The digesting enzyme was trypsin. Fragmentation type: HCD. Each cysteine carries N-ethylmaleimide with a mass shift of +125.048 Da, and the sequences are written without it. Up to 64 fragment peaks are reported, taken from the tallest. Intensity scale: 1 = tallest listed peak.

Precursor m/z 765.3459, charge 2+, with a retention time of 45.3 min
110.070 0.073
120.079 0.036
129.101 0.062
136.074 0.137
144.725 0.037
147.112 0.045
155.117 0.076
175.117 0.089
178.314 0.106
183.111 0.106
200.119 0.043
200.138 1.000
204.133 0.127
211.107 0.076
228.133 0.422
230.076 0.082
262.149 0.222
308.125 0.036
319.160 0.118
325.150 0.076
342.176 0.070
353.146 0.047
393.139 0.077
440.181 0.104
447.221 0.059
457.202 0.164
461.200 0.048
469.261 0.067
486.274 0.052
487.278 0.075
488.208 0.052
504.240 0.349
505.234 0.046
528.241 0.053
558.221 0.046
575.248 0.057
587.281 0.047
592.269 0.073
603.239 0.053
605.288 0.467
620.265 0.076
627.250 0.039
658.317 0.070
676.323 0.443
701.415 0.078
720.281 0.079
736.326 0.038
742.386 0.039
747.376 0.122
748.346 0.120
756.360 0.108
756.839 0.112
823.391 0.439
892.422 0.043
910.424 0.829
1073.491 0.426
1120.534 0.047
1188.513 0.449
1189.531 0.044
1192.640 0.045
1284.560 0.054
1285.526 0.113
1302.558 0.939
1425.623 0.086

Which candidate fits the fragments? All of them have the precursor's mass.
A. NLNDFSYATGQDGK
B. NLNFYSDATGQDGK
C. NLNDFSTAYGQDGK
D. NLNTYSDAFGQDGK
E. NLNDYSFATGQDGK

The peptide is NLNDYSFATGQDGK (E).

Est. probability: 0.99
Fragment annotation: imm. F (120.079), y1-H2O (129.101), imm. Y (136.074), y1 (147.112), a2 (200.138), y2 (204.133), b2-NH3 (211.107), b2 (228.133), int. ND (230.076), y3 (319.160), b3-NH3 (325.150), b3 (342.176), int. NDY (393.139), b4-NH3 (440.181), y4 (447.221), b4 (457.202), y5 (504.240), y10-H2O++ (528.241), y6-H2O (587.281), a5 (592.269), b5-NH3 (603.239), y6 (605.288), b5 (620.265), y7-H2O (658.317), y7 (676.323), y8 (823.391), y9 (910.424), y10 (1073.491), y11 (1188.513), y12-NH3 (1285.526), y12 (1302.558)